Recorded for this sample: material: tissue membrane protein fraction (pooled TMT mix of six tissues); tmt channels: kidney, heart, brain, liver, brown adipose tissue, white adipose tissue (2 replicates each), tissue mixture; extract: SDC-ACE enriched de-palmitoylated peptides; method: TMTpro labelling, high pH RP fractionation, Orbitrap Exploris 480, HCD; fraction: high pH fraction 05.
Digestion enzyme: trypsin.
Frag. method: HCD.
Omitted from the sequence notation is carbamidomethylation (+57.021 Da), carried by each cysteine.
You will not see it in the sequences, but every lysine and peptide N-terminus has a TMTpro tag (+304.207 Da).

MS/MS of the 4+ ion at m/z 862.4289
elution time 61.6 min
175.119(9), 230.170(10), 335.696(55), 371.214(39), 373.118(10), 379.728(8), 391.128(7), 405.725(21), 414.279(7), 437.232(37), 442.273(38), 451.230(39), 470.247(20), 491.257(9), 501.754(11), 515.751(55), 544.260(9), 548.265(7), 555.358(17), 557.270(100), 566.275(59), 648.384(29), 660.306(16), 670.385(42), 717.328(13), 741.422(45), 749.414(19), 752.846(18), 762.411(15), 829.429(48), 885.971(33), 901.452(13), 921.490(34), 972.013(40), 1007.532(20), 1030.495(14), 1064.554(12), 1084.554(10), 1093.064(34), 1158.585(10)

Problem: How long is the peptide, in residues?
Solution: The peptide has 26 residues.

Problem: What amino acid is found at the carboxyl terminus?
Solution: Arginine (R).

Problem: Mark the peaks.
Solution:
175.119 y1
491.257 y4
762.411 y7
648.384 y9^2+
749.414 y11^2+
829.429 y12^2+
885.971 y13^2+
921.490 y14^2+
972.013 y15^2+
1007.532 y16^2+
1064.554 y17^2+
1093.064 y18^2+
1158.585 y19^2+
442.273 b1
555.358 b2
670.385 b3
335.696 b3^2+
741.422 b4
371.214 b4^2+
901.452 b5
451.230 b5^2+
1030.495 b6
515.751 b6^2+
566.275 b7^2+
660.306 b9^2+
717.328 b10^2+
752.846 b11^2+
1084.554 y18-NH3^2+
557.270 b7-H2O^2+
414.279 a1
373.118 internal CET-H2O
391.128 internal CET

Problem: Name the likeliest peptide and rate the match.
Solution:
1. HLDACETMGNATAICSDKTGTLTTNR: secure

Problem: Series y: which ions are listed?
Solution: y1, y4, y7, y9, y11, y12, y13, y14, y15, y16, y17, y18 and y19.

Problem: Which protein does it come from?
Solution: Plasma membrane calcium-transporting ATPase 2 (Atp2b2, Q9R0K7, Mus musculus), residues 438 to 463; it is shared, with other genes numbering 9.

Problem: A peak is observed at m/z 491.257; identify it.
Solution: The m/z 491.257 peak is y4, meaning the last 4 residues (TTNR), charge 1+.